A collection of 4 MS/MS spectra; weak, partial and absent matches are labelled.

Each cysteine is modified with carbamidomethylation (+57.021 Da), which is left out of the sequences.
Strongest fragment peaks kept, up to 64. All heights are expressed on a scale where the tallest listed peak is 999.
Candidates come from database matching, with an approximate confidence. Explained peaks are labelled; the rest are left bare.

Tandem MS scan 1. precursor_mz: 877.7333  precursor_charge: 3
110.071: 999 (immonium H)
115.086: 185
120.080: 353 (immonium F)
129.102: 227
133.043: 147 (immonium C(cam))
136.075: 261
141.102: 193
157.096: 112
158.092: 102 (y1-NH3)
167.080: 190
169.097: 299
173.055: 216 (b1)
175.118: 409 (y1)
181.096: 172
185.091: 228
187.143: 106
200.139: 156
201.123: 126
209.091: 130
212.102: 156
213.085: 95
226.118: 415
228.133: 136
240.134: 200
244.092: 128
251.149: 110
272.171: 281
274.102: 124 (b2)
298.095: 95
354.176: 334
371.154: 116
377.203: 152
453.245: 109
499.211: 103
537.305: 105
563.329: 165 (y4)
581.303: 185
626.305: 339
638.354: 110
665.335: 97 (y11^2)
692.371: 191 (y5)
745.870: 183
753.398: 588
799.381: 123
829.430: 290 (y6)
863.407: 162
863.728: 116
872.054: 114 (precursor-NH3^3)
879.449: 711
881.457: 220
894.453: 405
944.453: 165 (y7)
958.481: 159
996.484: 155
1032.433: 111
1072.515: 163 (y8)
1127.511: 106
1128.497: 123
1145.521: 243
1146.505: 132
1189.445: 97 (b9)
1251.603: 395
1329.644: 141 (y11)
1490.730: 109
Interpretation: [+43.0058]-ETFCHLDQDISGLQDHEFQIR
Confidence: moderate
Observed mass: 2630.178 Da

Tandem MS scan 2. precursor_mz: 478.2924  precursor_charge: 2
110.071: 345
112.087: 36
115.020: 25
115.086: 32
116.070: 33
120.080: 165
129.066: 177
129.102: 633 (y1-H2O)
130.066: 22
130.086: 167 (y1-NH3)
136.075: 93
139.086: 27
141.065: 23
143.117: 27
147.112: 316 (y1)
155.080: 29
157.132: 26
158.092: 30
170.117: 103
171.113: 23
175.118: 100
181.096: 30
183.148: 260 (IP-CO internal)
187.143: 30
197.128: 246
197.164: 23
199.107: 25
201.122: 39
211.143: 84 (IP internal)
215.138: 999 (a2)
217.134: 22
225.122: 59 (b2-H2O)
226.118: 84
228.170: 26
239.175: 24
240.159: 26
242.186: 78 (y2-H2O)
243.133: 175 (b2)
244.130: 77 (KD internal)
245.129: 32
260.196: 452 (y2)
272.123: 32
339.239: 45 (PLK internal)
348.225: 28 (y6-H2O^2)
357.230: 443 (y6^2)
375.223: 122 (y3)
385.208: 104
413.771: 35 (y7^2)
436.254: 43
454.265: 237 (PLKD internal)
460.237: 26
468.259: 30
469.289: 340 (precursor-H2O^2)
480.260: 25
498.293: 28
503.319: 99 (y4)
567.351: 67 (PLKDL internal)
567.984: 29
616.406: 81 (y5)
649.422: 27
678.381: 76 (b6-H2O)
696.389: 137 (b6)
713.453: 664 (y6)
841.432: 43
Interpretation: EIPLKDLK
Confidence: very strong
Modifications: none
Matched intensity: 71%
Cleavages seen: 7 of 7
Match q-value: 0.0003
Observed mass: 954.570 Da
Specificity: one end was not made by the enzyme

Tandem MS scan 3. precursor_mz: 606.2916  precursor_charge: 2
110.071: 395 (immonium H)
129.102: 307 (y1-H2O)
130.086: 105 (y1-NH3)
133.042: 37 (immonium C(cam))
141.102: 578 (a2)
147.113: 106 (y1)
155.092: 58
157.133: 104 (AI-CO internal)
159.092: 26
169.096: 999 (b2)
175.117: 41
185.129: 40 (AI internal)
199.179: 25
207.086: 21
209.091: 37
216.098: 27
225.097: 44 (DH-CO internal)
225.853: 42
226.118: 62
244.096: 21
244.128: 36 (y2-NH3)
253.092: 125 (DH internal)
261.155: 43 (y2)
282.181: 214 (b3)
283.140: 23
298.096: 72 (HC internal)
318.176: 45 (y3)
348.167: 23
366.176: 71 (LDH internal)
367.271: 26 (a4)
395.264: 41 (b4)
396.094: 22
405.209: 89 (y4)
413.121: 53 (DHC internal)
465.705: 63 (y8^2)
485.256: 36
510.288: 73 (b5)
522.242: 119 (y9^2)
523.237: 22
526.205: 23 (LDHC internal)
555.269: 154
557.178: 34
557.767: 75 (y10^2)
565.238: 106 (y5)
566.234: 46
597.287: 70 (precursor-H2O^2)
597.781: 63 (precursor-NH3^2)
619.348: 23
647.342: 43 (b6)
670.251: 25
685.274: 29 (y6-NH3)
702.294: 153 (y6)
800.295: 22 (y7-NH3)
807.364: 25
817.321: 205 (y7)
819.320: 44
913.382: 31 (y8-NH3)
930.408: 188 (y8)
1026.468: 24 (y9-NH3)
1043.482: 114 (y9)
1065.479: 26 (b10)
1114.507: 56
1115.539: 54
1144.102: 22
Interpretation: PAILDHCSGNK
Confidence: very strong
Modifications: only the fixed ones
Matched intensity: 84%
Cleavages seen: 10 of 10
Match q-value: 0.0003
Observed mass: 1210.569 Da

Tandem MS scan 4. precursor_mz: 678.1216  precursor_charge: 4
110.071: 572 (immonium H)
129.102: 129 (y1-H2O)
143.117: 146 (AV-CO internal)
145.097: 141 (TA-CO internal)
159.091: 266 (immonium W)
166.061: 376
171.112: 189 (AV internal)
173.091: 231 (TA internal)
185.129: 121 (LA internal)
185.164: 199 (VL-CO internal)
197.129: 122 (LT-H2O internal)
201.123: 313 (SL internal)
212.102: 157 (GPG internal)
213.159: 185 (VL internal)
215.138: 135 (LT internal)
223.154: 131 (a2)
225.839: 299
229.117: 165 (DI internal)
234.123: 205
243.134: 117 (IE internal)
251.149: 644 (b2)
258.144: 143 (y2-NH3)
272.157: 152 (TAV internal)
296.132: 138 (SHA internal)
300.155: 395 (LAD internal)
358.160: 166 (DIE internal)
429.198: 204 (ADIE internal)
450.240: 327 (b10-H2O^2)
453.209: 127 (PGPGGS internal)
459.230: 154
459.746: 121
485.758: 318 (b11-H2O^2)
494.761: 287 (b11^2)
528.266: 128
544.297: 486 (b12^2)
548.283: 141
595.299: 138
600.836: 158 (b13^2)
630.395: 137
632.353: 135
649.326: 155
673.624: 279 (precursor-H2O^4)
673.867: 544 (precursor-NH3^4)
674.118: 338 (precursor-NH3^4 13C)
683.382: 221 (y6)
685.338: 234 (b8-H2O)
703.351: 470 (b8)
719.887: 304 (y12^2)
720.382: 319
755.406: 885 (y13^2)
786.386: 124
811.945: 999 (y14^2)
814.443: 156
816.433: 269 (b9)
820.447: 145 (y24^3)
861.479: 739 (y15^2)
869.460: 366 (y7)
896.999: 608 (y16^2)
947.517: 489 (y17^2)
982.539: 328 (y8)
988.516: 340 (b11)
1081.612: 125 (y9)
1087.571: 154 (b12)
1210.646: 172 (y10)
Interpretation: IHPGPGGSLTAVLADIEVIWSHAIQK
Confidence: very strong
Modifications: none
Matched intensity: 85%
Cleavages seen: 13 of 25
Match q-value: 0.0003
Observed mass: 2708.457 Da
Specificity: one end was not made by the enzyme

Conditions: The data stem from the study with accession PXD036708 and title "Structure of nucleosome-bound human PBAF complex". Species sampled: Homo sapiens. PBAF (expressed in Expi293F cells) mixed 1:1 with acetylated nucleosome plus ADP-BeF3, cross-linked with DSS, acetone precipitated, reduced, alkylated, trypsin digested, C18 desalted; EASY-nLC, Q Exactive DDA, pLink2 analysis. Experimental condition: strain: Expi293F; material: purified recombinant PBAF complex bound to acetylated nucleosome; treatment: DSS cross-linking with ADP-BeF3. Protein digestion was performed with trypsin. MS/MS on Q Exactive, fragmentation by HCD.